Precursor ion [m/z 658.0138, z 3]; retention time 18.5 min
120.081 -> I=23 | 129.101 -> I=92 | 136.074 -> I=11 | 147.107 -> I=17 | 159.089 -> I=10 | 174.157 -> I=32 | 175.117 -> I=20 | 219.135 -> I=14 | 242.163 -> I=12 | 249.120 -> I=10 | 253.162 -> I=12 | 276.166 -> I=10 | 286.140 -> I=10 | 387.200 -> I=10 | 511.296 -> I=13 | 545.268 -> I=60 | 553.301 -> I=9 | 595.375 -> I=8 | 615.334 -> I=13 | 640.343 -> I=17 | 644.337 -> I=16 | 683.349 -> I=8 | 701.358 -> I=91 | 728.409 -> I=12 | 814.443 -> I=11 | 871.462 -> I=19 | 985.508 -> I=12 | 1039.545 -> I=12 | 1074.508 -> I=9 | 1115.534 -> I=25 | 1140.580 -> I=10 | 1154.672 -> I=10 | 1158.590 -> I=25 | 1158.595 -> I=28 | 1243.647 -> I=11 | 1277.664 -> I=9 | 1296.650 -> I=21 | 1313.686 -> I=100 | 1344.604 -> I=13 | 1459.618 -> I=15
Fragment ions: 175.12 = y1 | 387.20 = y3 | 545.27 = y5 | 615.33 = b5 | 644.34 = y6 | 683.35 = y7-18 | 701.36 = y7 | 728.41 = b6 | 814.44 = y8 | 871.46 = y9 | 985.51 = y10 | 1140.58 = b11-18 | 1158.60 = b11
What it could be:
1. IRPTM(+15.99)IGTTNGLGVGTPDR, likely, 80%
2. IRP(+15.99)TMIGTTNGLGVGTPDR, unlikely, 20%
The peaks do not settle the modification site.
Neutral mass: 1971.020 Da

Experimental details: Protease: trypsin.